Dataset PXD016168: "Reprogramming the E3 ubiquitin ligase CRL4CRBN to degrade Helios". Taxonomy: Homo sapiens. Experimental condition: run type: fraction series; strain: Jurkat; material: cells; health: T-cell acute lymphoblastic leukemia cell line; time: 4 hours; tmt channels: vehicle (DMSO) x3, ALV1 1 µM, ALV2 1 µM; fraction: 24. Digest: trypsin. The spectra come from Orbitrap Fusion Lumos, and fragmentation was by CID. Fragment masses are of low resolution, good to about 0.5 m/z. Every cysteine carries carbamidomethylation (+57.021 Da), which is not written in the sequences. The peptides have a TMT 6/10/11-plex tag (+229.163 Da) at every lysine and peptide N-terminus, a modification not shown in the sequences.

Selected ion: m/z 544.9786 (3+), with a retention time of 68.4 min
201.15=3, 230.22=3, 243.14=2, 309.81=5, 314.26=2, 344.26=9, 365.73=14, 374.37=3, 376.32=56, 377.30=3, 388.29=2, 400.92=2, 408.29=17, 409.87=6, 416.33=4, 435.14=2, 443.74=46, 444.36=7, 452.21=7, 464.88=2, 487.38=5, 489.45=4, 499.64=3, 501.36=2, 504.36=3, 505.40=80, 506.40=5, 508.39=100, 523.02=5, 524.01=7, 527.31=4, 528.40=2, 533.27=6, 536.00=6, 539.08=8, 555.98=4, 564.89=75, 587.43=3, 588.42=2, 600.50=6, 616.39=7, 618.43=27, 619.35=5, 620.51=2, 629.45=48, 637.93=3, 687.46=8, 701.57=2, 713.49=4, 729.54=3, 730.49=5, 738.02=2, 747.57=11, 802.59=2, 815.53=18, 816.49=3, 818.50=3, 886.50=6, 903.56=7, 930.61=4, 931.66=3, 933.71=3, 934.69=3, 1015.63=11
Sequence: DVTAAQAELEK 99%
Elemental formula: C65[13C]8H123N15[15N]2O24 | Calculated mass: 1631.9136 Da | Error: +0.2 ppm | Share of listed intensity explained: 81% | Stretches of unproven order: D1-V2, T3-A4
Fragment matches:
344.26  b5++
376.32  y1
377.30  y1 M+1
408.29  b6++
409.87  y5++
416.33  a2
443.74  b7++
444.36  b2
487.38  y2-H2O
505.40  y2
506.40  y2 M+1
508.39  b8++
539.08  parent-H2O+++
564.89  b9++
600.50  y3-H2O
616.39  b4
618.43  y3
619.35  y3 M+1
629.45  b10++
687.46  b5
729.54  y4-H2O
730.49  y4-NH3
747.57  y4
815.53  b6
816.49  b6 M+1
818.50  y5
886.50  b7
1015.63  b8